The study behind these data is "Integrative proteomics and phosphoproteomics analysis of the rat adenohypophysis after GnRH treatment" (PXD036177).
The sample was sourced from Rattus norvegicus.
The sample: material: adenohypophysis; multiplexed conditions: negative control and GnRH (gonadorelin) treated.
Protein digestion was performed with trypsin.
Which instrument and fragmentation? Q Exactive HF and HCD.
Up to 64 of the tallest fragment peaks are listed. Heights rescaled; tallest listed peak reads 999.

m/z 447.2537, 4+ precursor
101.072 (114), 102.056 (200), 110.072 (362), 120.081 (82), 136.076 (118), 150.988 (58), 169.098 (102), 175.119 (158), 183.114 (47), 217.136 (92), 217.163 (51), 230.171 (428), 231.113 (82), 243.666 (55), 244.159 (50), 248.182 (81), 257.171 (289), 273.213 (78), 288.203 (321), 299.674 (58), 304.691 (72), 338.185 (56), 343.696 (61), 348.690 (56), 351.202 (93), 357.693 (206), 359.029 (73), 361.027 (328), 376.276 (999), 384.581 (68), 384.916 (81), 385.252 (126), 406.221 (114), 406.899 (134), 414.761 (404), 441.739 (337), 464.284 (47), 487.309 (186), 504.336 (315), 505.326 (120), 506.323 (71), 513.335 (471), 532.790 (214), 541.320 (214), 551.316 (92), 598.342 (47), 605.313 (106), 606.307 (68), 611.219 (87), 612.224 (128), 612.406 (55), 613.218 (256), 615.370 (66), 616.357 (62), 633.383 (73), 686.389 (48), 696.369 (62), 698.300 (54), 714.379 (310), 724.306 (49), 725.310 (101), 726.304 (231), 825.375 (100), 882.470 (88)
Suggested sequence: (+229.16)-PHSYPALSAEQK(+229.16)
Confidence in the match: 0.99
Chemical formula: C75[13C]8H130N18[15N]2O23
Monoisotopic mass: 1784.9827 Da
Explained intensity: 47%
Backbone bonds with an ion: 8 of 11
Protein: Fructose-bisphosphate aldolase C (Aldoc, P09117)
Organism: Rattus norvegicus
Order not shown by the fragments: P1-H2, L7-A9
Matched peaks:
101.072 114 Q immonium
102.056 200 E immonium
110.072 362 H immonium
120.081 82 unknown
136.076 118 Y immonium
150.988 58 unknown
169.098 102 unknown
175.119 158 unknown
183.114 47 unknown
217.136 92 unknown
217.163 51 unknown
230.171 428 whole tag
231.113 82 unknown
243.666 55 unknown
244.159 50 y2-NH3^2+
248.182 81 unknown
257.171 289 unknown
273.213 78 unknown
288.203 321 unknown
299.674 58 unknown
304.691 72 unknown
338.185 56 unknown
343.696 61 unknown
348.690 56 b4-H2O^2+
351.202 93 unknown
357.693 206 b4^2+
359.029 73 unknown
361.027 328 unknown
376.276 999 y1
384.581 68 unknown
384.916 81 unknown
385.252 126 unknown
406.221 114 b5^2+
406.899 134 unknown
414.761 404 unknown
441.739 337 b6^2+
464.284 47 b2
487.309 186 y2-NH3
504.336 315 y2
505.326 120 unknown
506.323 71 unknown
513.335 471 unknown
532.790 214 b8-H2O^2+
541.320 214 unknown
551.316 92 b3
598.342 47 unknown
605.313 106 unknown
606.307 68 unknown
611.219 87 unknown
612.224 128 unknown
612.406 55 unknown
613.218 256 unknown
615.370 66 y3-H2O
616.357 62 y3-NH3
633.383 73 y3
686.389 48 a4
696.369 62 b4-H2O
698.300 54 unknown
714.379 310 b4
724.306 49 unknown
725.310 101 unknown
726.304 231 unknown
825.375 100 unknown
882.470 88 b6